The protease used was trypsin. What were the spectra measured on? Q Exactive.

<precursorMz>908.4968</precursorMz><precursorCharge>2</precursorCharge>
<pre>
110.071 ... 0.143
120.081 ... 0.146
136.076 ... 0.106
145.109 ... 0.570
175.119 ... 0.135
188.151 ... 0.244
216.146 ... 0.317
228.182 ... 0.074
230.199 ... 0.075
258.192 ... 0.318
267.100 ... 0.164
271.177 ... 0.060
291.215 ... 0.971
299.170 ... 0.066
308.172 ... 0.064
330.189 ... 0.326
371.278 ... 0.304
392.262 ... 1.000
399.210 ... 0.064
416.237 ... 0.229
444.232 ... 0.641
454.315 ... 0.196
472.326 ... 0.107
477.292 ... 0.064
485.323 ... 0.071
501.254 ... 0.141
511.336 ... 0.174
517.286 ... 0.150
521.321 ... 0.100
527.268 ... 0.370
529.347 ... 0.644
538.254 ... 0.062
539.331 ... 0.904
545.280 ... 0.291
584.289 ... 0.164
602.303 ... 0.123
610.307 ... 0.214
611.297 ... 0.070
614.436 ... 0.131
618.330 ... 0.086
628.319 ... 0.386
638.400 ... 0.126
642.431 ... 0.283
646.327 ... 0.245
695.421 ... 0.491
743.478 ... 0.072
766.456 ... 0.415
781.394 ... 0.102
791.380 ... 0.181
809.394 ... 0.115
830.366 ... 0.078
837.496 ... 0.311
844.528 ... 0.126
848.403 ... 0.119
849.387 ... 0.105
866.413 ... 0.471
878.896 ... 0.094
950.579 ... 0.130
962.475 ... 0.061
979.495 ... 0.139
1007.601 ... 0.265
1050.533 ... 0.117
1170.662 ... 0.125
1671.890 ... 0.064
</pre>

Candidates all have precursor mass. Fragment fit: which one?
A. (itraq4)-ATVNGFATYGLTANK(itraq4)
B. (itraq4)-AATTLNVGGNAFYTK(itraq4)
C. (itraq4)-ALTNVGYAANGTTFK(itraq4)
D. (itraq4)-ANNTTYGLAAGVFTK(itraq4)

Pick D, (itraq4)-ANNTTYGLAAGVFTK(itraq4). Matched b and y ions per candidate: 2 for A, 4 for B, 3 for C and 19 for D.

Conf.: 99%
Labelled peaks:
Imm-F	120.081
Imm-Y	136.076
cleaved tag	145.109
a1	188.151
b1	216.146
y1	291.215
AAGV internal	299.170
b2	330.189
y2	392.262
a3	416.237
b3	444.232
a4	517.286
y3-H2O	521.321
b4-H2O	527.268
y3	539.331
b4	545.280
a5	618.330
b5-H2O	628.319
y4	638.400
b5	646.327
y5	695.421
y6	766.456
a6	781.394
b6-H2O	791.380
b6	809.394
y7	837.496
b7-H2O	848.403
b7-NH3	849.387
b7	866.413
y8	950.579
b8-NH3	962.475
b8	979.495
y9	1007.601
b9	1050.533
y10	1170.662